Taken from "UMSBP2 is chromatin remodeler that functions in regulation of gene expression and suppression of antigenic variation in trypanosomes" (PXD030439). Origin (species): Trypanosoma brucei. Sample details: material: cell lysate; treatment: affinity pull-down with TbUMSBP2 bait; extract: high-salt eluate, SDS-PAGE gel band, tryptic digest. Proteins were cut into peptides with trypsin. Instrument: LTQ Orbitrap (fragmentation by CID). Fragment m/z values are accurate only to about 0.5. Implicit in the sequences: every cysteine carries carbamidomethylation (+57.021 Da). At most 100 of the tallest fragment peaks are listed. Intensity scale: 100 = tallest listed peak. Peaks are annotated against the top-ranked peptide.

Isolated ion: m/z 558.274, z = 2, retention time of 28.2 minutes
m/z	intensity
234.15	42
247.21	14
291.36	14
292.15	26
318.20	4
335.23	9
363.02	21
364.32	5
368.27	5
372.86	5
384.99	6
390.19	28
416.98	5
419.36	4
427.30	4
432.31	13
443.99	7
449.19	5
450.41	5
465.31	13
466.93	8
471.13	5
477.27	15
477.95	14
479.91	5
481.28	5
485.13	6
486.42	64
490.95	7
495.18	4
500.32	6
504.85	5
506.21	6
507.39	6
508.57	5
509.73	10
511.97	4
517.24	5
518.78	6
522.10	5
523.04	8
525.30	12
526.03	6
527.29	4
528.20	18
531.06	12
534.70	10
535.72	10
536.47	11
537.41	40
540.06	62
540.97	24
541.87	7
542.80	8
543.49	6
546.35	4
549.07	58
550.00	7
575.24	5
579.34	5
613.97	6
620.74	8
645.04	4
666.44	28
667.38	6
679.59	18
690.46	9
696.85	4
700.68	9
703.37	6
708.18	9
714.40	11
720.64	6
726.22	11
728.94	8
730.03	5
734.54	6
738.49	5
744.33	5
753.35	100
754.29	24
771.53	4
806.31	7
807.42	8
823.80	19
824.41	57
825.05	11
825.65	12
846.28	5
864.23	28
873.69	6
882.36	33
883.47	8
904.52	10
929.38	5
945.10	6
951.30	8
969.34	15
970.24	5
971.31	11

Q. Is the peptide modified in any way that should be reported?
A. No reportable modification.

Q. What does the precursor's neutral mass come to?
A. First m/z − 1.00728, then × 2: 1114.533 Da.

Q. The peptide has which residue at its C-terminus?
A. K = lysine.

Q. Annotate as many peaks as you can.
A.
- 753.35: y7
- 486.42: y9++
- 549.07: prec-H2O++
- 824.41: y8
- 234.15: y2
- 537.41: y5
- 882.36: b9
- 666.44: y6
- 390.19: y4
- 292.15: b3
- 754.29: y7 isotope
- 363.02: b4
- 969.34: b10
- 726.22: b7
- 335.23: a4
- 883.47: b9 isotope
- 807.42: y8-NH3
- 667.38: y6 isotope
- 970.24: b10 isotope
- 579.34: b6

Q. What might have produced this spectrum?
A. SGFASEFGVSK
Probability: 0.99

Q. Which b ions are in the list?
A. b3, b4, b6, b7, b9 and b10.

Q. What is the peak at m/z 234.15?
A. The peak at m/z 234.15 belongs to y2, i.e. the last 2 residues (SK), charge 1+.

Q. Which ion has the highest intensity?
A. The ion y7 accounts for m/z 753.35: the last 7 residues (SEFGVSK), charge 1+.